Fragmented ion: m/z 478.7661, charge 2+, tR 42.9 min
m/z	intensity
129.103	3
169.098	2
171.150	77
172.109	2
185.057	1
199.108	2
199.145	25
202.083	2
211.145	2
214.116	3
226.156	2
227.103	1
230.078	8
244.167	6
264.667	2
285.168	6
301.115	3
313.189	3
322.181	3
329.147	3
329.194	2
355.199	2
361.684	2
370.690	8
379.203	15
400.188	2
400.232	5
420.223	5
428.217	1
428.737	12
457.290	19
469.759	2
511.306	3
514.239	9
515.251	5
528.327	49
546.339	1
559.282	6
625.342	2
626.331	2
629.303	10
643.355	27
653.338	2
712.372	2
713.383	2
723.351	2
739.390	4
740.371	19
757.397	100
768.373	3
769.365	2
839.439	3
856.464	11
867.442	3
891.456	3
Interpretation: VVNDAGRPK selected as M+1
Assignment confidence: strong, 90%
Explained intensity: 85%
Cleavages seen: 6 of 8
Protein's organism: Homo sapiens
Precursor neutral mass: 955.518 Da (M+1 peak)
Ions assigned: 244.167 -> y2 +PK; 457.290 -> y4 +GR; 528.327 -> y5 +A; 264.667 -> y5 2+; 643.355 -> y6 +D; 322.181 -> y6 2+; 757.397 -> y7 +N; 379.203 -> y7 2+; 856.464 -> y8 +V; 428.737 -> y8 2+; 199.145 -> b2 +VV; 313.189 -> b3 +N; 428.217 -> b4 +D; 712.372 -> b7 +AGR; 129.103 -> y1-H2O; 226.156 -> y2-H2O; 511.306 -> y5-NH3; 625.342 -> y6-H2O; 626.331 -> y6-NH3; 739.390 -> y7-H2O; 740.371 -> y7-NH3; 370.690 -> y7-NH3 2+; 839.439 -> y8-NH3; 420.223 -> y8-NH3 2+; 171.150 -> a2; 469.759 -> prec-NH3 2+; 202.083 -> internal ND-CO; 230.078 -> internal ND; 285.168 -> internal AGR; 301.115 -> internal NDA; 329.147 -> internal VND

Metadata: Source species: Homo sapiens. Fragmentation was done with HCD.